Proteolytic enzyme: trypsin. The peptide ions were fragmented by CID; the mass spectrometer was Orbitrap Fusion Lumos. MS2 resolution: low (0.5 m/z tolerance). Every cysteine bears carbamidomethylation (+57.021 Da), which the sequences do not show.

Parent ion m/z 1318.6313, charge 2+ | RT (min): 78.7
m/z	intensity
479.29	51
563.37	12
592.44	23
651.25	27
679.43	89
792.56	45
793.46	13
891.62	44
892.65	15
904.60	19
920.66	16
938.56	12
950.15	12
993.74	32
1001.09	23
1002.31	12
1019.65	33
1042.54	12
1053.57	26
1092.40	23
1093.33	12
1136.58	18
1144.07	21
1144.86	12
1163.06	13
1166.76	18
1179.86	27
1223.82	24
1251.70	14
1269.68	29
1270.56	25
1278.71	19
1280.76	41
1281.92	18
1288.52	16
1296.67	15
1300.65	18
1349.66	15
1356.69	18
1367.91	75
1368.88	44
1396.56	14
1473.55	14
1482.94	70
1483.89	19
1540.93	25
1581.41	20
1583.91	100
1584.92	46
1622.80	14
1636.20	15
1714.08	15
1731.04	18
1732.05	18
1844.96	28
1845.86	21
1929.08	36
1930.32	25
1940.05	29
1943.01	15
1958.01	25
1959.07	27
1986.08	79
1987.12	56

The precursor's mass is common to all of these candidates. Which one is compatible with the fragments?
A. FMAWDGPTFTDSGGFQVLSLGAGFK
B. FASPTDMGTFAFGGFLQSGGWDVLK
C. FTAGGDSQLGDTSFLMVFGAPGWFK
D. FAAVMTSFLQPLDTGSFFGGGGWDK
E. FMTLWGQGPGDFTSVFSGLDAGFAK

Choice A (FMAWDGPTFTDSGGFQVLSLGAGFK).

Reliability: very high
Identified fragments:
- 1583.91: y16+
- 679.43: y7+
- 1986.08: y20+
- 1367.91: y14+
- 1482.94: y15+
- 1987.12: y20+ M+1
- 479.29: y5+
- 1584.92: y16+ M+1
- 792.56: y8+
- 891.62: y9+
- 1368.88: y14+ M+1
- 1280.76: y13+
- 1929.08: y19+
- 1019.65: y10+
- 993.74: y20++
- 1940.05: b18-H2O+
- 1269.68: b11+
- 1844.96: b17+
- 1179.86: y23++
- 1959.07: b18+ M+1
- 651.25: b5+
- 1053.57: b9+
- 1958.01: b18+
- 1270.56: b11+ M+1
- 1223.82: y12+
- 592.44: y6+
- 1144.07: y22++
- 1845.86: b17+ M+1
- 1483.89: y15+ M+1
- 1731.04: y17+
- 1732.05: y17+ M+1
- 1281.92: y13+ M+1
- 1136.58: b10-H2O+
- 1356.69: b12+
- 1166.76: y11+
- 892.65: y9+ M+1
- 1251.70: b11-H2O+
- 793.46: y8+ M+1